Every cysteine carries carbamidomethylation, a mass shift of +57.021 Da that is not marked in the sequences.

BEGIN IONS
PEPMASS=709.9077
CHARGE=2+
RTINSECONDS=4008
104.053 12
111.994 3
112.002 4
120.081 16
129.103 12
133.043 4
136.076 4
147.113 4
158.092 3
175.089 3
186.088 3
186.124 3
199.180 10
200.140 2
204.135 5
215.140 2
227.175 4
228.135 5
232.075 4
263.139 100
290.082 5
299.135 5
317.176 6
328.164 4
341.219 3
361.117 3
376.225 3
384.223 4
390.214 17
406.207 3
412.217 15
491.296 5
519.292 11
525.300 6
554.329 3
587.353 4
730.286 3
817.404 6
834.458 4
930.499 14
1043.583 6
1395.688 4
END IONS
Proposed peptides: {"KYNIPSNLILPF": "99%"}
Calculated monoisotopic mass: 1417.7969 Da
Error: +2.8 ppm
Intensity explained: 65%
Bond coverage: 6 of 11
Termini: one end was not made by the enzyme
Assignments: 263.139: y2; 120.081: imm. F; 412.217: int. NIPS; 930.499: b8; 519.292: b4; 199.180: int. LI-28; 1043.583: b9; 817.404: b7; 525.300: int. PSNLI; 299.135: int. PSN; 491.296: a4; 228.135: int. NI; 227.175: int. LI; 136.076: imm. Y; 376.225: y3; 341.219: int. NLI; 406.207: b3; 200.140: int. NI-28

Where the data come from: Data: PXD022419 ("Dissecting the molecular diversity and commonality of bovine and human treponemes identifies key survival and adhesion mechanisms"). Recorded for this sample: organism: Treponema pedis; material: cell pellet. Proteins were cut into peptides with trypsin. Acquisition was done on Q Exactive.